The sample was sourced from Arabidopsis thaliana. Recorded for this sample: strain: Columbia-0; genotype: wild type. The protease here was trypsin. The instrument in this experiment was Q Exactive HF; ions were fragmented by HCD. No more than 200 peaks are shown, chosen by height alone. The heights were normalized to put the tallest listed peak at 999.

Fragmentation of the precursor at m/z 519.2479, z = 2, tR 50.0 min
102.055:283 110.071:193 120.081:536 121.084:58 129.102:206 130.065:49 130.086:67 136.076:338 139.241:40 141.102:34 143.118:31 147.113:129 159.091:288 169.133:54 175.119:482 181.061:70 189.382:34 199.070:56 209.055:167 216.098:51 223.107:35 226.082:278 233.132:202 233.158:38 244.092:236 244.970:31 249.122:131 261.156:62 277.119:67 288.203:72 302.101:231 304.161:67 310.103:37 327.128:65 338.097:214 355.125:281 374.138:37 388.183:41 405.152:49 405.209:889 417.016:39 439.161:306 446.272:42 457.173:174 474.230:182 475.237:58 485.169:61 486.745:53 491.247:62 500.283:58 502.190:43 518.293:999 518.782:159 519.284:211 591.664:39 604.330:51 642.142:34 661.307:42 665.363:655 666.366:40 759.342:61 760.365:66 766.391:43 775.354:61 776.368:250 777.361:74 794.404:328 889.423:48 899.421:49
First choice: ENEFLTER
Assignment confidence: 0.99
Competing matches: nothing close
Formula: C44H68N12O17
Calculated mass: 1036.4825 Da
Error: -1.2 ppm
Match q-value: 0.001
Observed mass: 1036.481 Da
Residues the ladder does not order: E1-N2, F4-L5
Assigned peaks: 175.119: y1 +R, 304.161: y2 +E, 405.209: y3 +T, 665.363: y5 +FL, 794.404: y6 +E, 244.092: b2 +EN, 388.183: y3-NH3, 500.283: y4-H2O, 226.082: b2-H2O, 355.125: b3-H2O, 502.190: b4-H2O, 102.055: a1, 216.098: a2, 249.122: internal-EF-CO, 277.119: internal-EF, 491.247: internal-EFLT, 120.081: Imm-F, 121.084: Imm-F 13C, 666.366: y5 13C